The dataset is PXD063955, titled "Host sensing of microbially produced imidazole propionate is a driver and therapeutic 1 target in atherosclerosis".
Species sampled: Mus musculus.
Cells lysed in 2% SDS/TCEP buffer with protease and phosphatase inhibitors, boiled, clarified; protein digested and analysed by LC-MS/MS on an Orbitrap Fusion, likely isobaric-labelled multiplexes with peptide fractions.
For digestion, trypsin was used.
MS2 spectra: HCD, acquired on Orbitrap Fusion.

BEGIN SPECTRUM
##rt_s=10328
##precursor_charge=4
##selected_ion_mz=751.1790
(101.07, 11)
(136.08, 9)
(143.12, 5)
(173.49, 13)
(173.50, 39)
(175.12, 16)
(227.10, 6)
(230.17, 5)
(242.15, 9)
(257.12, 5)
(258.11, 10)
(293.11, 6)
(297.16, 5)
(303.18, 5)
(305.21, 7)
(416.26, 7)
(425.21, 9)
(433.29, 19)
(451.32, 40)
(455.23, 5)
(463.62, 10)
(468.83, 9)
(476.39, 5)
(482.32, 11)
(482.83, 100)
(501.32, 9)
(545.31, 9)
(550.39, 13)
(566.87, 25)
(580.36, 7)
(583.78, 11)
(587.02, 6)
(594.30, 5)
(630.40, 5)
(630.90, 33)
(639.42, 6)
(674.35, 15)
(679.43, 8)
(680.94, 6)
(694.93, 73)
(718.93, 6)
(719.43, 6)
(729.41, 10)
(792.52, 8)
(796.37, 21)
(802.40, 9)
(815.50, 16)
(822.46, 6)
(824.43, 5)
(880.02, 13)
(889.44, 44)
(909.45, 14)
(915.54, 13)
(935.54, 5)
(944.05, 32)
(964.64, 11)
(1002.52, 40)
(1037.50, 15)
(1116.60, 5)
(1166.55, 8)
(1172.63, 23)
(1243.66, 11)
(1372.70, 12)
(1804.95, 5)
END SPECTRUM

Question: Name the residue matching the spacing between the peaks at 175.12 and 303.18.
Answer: The residue mass of glutamine (Q) is 128.06, which matches the gap of 128.06.

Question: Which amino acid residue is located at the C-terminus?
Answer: Residue: arginine (R).

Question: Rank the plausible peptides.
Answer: {"[TMTpro]-QK[TMTpro]VPAQQLQEAGILSQEELQR": "99%"}

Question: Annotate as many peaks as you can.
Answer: {"101.07": "Q immonium", "175.12": "y1", "242.15": "int QL", "257.12": "int QQ", "258.11": "int QE", "297.16": "int PAQ", "303.18": "y2", "305.21": "cleaved tag", "416.26": "y3", "425.21": "int PAQQ", "433.29": "b2++", "482.83": "b3++", "545.31": "y4", "566.87": "b5++", "630.90": "b6++", "674.35": "y5", "694.93": "b7++", "802.40": "y6", "815.50": "b9++", "880.02": "b10++", "889.44": "y7", "915.54": "b11++", "935.54": "b12-NH3++", "944.05": "b12++", "964.64": "b3", "1002.52": "y8", "1172.63": "y10", "1243.66": "y11", "1372.70": "y12"}

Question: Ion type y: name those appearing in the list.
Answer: y1, y2, y3, y4, y5, y6, y7, y8, y10, y11 and y12.